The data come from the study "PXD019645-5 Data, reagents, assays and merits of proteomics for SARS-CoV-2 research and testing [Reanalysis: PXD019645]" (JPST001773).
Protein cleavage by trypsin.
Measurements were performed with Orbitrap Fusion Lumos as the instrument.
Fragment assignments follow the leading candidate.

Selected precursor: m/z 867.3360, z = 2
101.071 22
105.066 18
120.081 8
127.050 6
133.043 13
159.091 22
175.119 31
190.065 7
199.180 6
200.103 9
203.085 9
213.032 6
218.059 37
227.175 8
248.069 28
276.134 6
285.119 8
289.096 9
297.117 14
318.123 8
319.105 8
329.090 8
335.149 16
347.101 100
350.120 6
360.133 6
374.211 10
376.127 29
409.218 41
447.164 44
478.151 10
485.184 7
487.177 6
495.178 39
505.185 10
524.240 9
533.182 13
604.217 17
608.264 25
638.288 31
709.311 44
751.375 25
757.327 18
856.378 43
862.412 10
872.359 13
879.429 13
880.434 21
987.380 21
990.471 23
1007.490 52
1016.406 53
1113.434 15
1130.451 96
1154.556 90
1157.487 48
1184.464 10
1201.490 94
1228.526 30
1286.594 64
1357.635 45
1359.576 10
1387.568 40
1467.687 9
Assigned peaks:
120.081 → F immonium
133.043 → a1
159.091 → W immonium
175.119 → y1
190.065 → a2
218.059 → b2
318.123 → y2-NH3
319.105 → a3
329.090 → b3-H2O
335.149 → y2
347.101 → b3
478.151 → y3-NH3
495.178 → y3
505.185 → a4
533.182 → b4
604.217 → b5
608.264 → y4
709.311 → y5
856.378 → y6
1016.406 → y7
1113.434 → y8-NH3
1130.451 → y8
1184.464 → y9-NH3
1201.490 → y9
1387.568 → y10
Possible identities: {"C(cam)GEWANC(cam)FTLC(cam)C(cam)R": "very strong"}
Elemental formula: C70H104N22O22S4 | Bonds covered: 11 of 12 | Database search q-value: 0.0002 | Order taken from the database: C1-G2
Probable co-eluting peptide: SC(cam)QAMFQQINDSFR (2+), giving b2 248.069, b3 376.127, y3 409.218, b4 447.164, y5 638.288, y6 751.375, y7 879.429, y8 1007.490, y9 1154.556